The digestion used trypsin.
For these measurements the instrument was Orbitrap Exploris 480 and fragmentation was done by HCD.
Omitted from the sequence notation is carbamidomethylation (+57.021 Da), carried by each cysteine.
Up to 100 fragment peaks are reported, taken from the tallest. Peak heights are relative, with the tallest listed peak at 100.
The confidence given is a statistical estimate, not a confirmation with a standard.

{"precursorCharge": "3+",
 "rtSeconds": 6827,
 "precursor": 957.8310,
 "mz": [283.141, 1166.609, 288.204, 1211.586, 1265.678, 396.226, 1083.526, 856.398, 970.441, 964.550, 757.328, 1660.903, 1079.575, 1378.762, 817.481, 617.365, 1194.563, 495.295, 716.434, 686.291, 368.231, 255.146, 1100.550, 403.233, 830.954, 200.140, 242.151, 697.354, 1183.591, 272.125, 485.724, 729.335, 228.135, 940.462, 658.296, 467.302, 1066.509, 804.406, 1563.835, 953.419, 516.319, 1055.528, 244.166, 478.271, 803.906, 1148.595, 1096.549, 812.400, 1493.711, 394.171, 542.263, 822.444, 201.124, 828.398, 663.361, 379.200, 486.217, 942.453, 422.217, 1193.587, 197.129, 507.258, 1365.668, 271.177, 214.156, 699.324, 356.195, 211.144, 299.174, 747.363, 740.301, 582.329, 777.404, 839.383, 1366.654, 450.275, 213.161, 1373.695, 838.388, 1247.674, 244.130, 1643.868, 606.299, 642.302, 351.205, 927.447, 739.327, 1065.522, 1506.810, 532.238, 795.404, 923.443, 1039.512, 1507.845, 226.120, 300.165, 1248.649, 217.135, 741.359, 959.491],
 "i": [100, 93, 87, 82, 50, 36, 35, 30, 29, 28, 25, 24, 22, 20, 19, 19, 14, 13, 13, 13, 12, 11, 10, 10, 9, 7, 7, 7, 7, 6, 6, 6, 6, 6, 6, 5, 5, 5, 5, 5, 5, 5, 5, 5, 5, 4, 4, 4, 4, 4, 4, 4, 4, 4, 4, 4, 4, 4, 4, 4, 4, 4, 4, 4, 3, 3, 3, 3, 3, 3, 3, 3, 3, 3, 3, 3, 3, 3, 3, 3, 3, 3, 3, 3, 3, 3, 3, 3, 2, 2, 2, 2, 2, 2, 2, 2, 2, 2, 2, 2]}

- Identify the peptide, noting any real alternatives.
  N(deam)GVYNHAVNLQPGQLVSDFTVTIDIR (prob. 90%)

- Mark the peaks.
  * 288.204 = y2+
* 403.233 = y3+
* 516.319 = y4+
* 617.365 = y5+
* 716.434 = y6+
* 817.481 = y7+
* 964.550 = y8+
* 1079.575 = y9+
* 1166.609 = y10+
* 1265.678 = y11+
* 1378.762 = y12+
* 1506.810 = y13+
* 1563.835 = y14+
* 1660.903 = y15+
* 830.954 = y15++
* 272.125 = b3+
* 686.291 = b6+
* 757.328 = b7+
* 856.398 = b8+
* 970.441 = b9+
* 485.724 = b9++
* 1083.526 = b10+
* 542.263 = b10++
* 1211.586 = b11+
* 606.299 = b11++
* 1365.668 = b13+
* 1493.711 = b14+
* 747.363 = b14++
* 803.906 = b15++
* 271.177 = y2-NH3+
* 1148.595 = y10-H2O+
* 1247.674 = y11-H2O+
* 1248.649 = y11-NH3+
* 1643.868 = y15-NH3+
* 822.444 = y15-NH3++
* 740.301 = b7-NH3+
* 838.388 = b8-H2O+
* 953.419 = b9-NH3+
* 1065.522 = b10-H2O+
* 1066.509 = b10-NH3+
* 1194.563 = b11-NH3+
* 244.130 = a3+
* 658.296 = a6+
* 729.335 = a7+
* 828.398 = a8+
* 1055.528 = a10+
* 1183.591 = a11+
* 200.140 = NL-CO internal
* 201.124 = TV internal
* 213.161 = LV internal
* 214.156 = LQ-CO internal
* 226.120 = QP internal
* 228.135 = NL internal
* 242.151 = LQ internal
* 283.141 = QPG internal
* 299.174 = GQL internal
* 356.195 = NLQ internal
* 396.226 = LQPG internal
* 422.217 = NHAV internal
* 495.295 = PGQLV internal
* 582.329 = PGQLVS internal
* 804.406 = b15++ isotope

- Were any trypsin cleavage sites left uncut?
  No site was missed.

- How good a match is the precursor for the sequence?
  The calculated value is m/z 957.8260, and the resulting error is +5.2 ppm.

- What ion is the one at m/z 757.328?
  It is b7+ at m/z 757.328: the first 7 residues (NGVYNHA), charge 1+.

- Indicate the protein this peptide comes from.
  Inter-alpha-trypsin inhibitor heavy chain H4-like (A0A8R2HM57), residues 179 to 204 (other genes whose proteins hold it: 3).